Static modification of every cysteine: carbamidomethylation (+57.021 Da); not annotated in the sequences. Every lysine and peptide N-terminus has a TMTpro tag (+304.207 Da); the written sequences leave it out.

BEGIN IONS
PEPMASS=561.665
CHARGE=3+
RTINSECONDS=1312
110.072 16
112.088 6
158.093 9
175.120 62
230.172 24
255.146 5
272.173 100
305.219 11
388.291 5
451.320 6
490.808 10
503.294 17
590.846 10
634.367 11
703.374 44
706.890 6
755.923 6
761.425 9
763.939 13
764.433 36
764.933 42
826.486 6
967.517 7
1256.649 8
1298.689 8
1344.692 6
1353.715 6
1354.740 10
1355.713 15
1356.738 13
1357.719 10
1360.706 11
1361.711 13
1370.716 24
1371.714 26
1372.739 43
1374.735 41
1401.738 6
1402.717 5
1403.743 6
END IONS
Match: KQDAESLQR - 0.98
PTMs: only the fixed ones | Calculated monoisotopic mass: 1681.9608 Da | Intensity explained: 25% | Cleavages seen: 4 of 8
Ion assignments:
- 112.09: Imm-R-NH3
- 158.09: y1-NH3
- 175.12: y1
- 305.22: cleaved tag
- 490.81: b3^2+
- 503.29: y4
- 590.85: b5^2+
- 634.37: b6^2+
- 703.37: y6

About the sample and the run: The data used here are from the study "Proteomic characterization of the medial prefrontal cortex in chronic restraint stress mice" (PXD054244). The sample was obtained from Mus musculus. The sample: material: medial prefrontal cortex. The protein sample was treated with trypsin for digestion. Instrument for these spectra: Orbitrap Fusion Lumos.